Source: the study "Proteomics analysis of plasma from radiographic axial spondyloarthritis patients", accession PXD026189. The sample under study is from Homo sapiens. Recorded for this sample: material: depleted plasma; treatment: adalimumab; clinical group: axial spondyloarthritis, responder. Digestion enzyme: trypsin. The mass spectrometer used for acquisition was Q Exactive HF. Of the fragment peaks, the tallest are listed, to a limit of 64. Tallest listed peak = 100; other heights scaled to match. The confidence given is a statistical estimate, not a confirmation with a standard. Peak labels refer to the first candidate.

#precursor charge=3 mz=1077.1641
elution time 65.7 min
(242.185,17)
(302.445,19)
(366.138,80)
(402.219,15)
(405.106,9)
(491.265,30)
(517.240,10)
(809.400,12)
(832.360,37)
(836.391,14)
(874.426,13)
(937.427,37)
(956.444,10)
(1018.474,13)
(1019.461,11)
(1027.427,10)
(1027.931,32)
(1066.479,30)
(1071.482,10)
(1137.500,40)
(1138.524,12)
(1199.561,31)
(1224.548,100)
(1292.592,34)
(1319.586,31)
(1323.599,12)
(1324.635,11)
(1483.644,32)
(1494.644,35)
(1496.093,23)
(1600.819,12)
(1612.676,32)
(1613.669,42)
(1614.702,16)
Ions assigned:
y11: 1224.548
y14 iso1: 1613.669
y10: 1137.500
y8: 937.427
b6: 832.360
y26^2: 1494.644
y23^2: 1292.592
y14: 1612.676
y13: 1483.644
y22^2: 1199.561
b11: 1319.586
y9: 1066.479
y4: 491.265
b2: 242.185
b3: 402.219
y7: 836.391
b8: 1018.474
b14^2: 809.400
y12: 1323.599
b20-NH3^2: 1138.524
parent-NH3^3: 1071.482
b4: 517.240
internal C(cam)DE: 405.106
Suggested sequence: LKC(cam)DEWSVN(deam)SVGKIEC(cam)VSAETTEDC(cam)IAK
Assignment confidence: 0.85
Alternative assignments: none found
Modifications: carbamidomethylation on C3, deamidation on N9, carbamidomethylation on C16 and carbamidomethylation on C25 | Monoisotopic mass: 3228.4625 Da | Matched intensity: 73% | Bonds covered: 16 of 27 | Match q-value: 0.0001 | From protein: Serotransferrin (TF, P02787) | Residues: 372-399 | Observed mass: 3228.470 Da